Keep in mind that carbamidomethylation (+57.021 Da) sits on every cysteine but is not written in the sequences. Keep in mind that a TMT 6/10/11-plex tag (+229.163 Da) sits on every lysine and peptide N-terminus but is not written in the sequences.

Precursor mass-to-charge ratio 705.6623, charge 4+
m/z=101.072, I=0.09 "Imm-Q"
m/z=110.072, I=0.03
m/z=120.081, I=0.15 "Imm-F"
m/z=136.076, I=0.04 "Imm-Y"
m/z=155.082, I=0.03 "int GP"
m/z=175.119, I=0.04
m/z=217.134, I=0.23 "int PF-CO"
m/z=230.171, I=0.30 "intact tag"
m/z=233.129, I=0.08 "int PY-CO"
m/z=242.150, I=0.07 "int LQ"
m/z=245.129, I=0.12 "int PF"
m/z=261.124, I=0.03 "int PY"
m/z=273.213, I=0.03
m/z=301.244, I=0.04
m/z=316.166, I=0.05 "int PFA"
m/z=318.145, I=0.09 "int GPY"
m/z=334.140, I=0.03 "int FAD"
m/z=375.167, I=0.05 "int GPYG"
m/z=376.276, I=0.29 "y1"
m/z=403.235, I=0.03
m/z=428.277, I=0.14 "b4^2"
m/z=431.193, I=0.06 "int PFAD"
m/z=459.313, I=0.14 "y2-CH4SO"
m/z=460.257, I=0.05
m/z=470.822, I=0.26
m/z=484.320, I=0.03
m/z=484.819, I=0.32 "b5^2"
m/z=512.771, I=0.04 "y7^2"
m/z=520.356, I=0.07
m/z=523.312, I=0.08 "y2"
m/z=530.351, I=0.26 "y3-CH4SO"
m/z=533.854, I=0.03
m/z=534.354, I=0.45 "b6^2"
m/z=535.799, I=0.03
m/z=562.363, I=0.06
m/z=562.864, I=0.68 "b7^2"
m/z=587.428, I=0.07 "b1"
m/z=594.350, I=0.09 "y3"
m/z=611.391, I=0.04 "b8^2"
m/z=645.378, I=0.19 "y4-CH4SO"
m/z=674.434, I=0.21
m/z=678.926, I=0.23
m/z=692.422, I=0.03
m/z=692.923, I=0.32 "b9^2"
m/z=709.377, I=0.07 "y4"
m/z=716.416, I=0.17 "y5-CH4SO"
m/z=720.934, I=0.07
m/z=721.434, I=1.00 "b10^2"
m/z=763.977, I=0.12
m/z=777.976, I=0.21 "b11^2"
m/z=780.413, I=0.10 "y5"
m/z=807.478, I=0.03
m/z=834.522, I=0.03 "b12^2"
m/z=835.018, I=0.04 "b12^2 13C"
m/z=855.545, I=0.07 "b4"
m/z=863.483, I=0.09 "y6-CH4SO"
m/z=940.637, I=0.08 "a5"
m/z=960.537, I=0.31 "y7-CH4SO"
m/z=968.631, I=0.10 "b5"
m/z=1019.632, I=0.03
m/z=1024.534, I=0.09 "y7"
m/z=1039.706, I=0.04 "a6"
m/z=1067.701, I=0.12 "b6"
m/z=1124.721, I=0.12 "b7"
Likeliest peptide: KGPNIVGPYGILQPFADAM[Oxidation]K
Match confidence: 99%
Theoretical neutral mass: 2818.6024 Da
Intensity explained: 84%
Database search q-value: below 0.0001
Observed mass: 2818.620 Da

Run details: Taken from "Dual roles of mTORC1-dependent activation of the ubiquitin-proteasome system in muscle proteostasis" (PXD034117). Source species: Mus musculus. Experimental condition: material: skeletal muscle. The digestion used trypsin. These spectra were measured on Q Exactive HF.